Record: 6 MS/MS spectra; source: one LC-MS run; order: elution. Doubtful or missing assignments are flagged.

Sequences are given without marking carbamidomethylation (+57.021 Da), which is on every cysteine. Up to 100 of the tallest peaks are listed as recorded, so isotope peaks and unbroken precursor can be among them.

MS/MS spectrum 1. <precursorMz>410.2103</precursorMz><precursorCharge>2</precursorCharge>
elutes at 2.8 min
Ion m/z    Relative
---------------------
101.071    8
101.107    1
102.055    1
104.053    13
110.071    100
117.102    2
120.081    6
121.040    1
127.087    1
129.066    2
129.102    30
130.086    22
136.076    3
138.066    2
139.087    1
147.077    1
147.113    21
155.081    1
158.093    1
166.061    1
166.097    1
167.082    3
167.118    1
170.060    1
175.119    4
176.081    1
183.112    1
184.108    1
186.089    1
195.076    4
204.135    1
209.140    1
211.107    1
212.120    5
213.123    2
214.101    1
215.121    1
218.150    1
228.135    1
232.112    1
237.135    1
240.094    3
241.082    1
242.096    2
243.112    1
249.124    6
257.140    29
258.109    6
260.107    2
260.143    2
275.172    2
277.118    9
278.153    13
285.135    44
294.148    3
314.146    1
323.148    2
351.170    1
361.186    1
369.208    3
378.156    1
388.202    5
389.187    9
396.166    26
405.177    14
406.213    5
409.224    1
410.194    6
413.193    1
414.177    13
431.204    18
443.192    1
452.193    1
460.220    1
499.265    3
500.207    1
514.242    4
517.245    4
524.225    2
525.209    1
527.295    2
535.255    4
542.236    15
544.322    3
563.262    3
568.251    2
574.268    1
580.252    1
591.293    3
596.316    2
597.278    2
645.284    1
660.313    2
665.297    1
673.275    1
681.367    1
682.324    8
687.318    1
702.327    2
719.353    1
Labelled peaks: nothing assigned
Proposed peptides: no peptide assigned
Neutral mass: 818.406 Da

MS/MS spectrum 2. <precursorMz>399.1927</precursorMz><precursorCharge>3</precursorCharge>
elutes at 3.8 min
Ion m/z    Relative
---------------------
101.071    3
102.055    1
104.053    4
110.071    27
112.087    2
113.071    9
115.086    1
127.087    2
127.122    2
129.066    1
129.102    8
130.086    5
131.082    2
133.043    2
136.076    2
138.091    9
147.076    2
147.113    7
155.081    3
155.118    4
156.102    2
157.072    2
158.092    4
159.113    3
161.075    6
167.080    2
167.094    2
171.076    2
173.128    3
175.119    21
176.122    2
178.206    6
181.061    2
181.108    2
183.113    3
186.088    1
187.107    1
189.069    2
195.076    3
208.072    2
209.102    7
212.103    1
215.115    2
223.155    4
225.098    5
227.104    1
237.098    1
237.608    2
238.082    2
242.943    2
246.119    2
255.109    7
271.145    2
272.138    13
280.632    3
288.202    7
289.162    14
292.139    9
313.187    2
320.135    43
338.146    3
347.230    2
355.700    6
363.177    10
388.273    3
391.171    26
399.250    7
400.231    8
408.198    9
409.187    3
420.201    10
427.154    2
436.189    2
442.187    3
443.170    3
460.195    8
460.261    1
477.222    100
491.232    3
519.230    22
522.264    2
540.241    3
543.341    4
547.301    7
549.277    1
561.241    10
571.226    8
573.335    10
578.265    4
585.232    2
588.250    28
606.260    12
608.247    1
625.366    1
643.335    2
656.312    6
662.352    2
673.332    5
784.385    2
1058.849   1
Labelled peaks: nothing assigned
Proposed peptides: not identified
Neutral mass: 1194.556 Da

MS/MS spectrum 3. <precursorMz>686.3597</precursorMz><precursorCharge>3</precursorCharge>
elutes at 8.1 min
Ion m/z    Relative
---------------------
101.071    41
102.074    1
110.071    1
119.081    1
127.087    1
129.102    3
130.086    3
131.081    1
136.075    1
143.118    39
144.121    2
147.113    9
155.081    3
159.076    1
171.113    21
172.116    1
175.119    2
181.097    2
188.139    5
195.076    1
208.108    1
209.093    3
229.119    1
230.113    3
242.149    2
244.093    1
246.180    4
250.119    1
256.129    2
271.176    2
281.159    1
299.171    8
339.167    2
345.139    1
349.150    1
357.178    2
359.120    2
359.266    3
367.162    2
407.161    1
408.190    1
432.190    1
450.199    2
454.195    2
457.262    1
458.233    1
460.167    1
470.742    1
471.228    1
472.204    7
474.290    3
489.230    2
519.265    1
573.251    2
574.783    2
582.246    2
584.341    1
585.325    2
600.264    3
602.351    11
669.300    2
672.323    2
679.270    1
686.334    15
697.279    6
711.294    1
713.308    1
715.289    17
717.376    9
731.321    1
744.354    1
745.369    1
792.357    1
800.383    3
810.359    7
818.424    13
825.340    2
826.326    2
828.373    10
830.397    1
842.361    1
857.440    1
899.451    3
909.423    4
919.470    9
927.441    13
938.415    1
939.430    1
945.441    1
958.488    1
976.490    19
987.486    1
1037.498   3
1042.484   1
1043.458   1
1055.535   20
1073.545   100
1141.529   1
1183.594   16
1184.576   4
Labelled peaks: nothing assigned
Proposed peptides: unknown
Neutral mass: 2056.057 Da

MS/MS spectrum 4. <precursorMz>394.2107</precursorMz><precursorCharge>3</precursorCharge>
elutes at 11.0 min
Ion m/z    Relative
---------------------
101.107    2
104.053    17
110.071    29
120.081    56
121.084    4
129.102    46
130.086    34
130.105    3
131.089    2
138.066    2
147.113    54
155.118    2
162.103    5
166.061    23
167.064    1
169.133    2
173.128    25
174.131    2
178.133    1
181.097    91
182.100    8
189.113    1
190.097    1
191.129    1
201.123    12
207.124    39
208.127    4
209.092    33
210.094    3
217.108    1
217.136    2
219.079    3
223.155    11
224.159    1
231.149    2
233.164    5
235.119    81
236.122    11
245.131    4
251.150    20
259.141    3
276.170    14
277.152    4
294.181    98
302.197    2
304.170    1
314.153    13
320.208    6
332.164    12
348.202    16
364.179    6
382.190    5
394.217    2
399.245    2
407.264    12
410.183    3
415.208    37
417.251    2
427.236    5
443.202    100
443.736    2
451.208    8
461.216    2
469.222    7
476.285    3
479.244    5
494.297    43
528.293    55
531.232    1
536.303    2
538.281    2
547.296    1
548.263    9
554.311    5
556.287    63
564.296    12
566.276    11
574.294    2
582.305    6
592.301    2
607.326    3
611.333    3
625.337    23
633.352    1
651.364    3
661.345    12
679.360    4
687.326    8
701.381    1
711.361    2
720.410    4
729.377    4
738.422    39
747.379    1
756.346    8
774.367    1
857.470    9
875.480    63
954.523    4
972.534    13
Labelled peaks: nothing assigned
Proposed peptides: not identified
Neutral mass: 1179.610 Da

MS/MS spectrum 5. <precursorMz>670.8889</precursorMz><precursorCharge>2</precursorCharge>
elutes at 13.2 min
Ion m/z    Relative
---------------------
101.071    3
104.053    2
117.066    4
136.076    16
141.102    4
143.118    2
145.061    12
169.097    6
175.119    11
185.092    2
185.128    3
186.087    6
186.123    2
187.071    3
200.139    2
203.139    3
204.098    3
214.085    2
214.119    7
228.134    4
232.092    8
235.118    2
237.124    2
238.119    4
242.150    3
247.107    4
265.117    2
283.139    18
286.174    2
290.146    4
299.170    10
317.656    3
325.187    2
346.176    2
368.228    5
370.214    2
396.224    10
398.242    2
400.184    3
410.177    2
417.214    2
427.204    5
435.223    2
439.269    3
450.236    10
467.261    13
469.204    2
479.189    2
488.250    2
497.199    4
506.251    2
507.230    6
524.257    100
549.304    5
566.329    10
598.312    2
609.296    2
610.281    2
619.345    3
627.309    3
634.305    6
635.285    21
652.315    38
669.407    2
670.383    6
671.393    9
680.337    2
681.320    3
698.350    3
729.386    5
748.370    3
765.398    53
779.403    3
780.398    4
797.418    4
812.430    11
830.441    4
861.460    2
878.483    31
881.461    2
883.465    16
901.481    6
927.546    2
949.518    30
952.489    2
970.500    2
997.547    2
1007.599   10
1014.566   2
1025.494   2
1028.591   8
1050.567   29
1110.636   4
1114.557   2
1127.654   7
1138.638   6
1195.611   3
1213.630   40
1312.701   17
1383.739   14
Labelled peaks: nothing assigned
Proposed peptides: unassigned
Neutral mass: 1339.763 Da

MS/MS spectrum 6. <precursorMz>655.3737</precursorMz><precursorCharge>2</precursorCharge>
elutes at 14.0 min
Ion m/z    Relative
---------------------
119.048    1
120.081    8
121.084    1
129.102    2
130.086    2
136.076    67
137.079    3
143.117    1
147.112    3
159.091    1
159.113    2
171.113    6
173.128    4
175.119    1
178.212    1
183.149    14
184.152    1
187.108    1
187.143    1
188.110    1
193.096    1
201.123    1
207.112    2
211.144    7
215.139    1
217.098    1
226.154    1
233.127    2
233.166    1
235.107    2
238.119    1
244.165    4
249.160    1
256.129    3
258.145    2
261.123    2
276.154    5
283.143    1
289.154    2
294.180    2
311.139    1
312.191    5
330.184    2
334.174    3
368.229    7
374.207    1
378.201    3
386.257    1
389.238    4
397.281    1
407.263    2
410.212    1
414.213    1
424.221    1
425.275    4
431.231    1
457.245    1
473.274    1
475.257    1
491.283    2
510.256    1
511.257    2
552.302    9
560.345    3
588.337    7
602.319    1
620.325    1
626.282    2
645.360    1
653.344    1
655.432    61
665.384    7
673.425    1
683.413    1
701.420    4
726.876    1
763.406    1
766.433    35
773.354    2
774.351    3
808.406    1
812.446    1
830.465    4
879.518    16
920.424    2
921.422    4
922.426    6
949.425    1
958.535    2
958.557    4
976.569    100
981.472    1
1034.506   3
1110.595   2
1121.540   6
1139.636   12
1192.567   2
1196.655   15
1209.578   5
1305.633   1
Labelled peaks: nothing assigned
Proposed peptides: no confident match
Neutral mass: 1308.733 Da

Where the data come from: Digestion was done with trypsin. Spectra were acquired on Orbitrap Fusion Lumos.